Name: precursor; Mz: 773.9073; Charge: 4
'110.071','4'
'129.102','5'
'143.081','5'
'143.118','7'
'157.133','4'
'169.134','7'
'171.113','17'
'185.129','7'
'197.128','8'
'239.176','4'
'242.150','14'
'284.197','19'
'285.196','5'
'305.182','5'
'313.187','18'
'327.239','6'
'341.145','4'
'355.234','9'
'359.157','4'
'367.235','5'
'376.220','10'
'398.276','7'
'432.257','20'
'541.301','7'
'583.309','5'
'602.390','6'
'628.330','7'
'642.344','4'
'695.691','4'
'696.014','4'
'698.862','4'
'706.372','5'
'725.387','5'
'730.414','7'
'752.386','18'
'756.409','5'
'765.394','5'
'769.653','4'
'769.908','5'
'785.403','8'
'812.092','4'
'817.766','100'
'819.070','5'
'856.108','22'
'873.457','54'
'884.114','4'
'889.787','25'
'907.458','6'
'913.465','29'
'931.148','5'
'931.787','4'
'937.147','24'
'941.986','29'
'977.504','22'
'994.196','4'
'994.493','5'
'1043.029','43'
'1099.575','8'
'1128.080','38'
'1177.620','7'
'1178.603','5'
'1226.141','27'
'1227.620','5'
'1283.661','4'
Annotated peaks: 110.071 immonium H; 143.081 AA internal; 143.118 a_2; 157.133 IA-CO internal; 169.134 PV-CO internal; 171.113 b_2; 185.129 IA internal; 197.128 PV internal; 242.150 GIA internal; 284.197 b_3; 313.187 GIAA internal; 327.239 a_4; 355.234 b_4; 359.157 AATD internal; 367.235 PVGI internal; 432.257 y_4; 628.330 y_16³⁺; 642.344 b_7; 695.691 y_18³⁺; 752.386 y_20³⁺; 769.653 p-NH3⁴⁺; 769.908 p-NH3⁴⁺ M+1; 785.403 y_21³⁺; 817.766 y_22³⁺; 856.108 y_23³⁺; 873.457 y_15²⁺; 889.787 y_24³⁺; 913.465 y_8; 937.147 y_26³⁺; 941.986 y_16²⁺; 977.504 y_17²⁺; 1043.029 y_18²⁺; 1099.575 y_19²⁺; 1128.080 y_20²⁺; 1177.620 y_21²⁺; 1226.141 y_22²⁺; 1283.661 y_23²⁺
Best hit: IGIAATDPVGIMAHPVETIHRHQTDGISR
Confidence: 0.99
Modifications: none | Precursor error: +0.5 ppm | Explained intensity: 82% | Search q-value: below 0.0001 | From protein: Putative pre-16S rRNA nuclease (Amuc_1191, B2URD1) | Residues: 17-45 | Taxon: Akkermansia muciniphila | Measured neutral mass: 3091.600 Da | Order taken from the database: I1-G2, P15-R21, H22-D25, G26-R29

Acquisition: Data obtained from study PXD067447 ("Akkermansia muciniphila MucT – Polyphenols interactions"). Biological source: Akkermansia muciniphila ATCC BAA-835. Sample details: strain: MucT (ATCC BAA-835); material: cells; medium: basal medium; treatment: vehicle control; time: 21 h. Proteolysis: trypsin. For these measurements the instrument was Orbitrap Exploris 480 and fragmentation was done by HCD.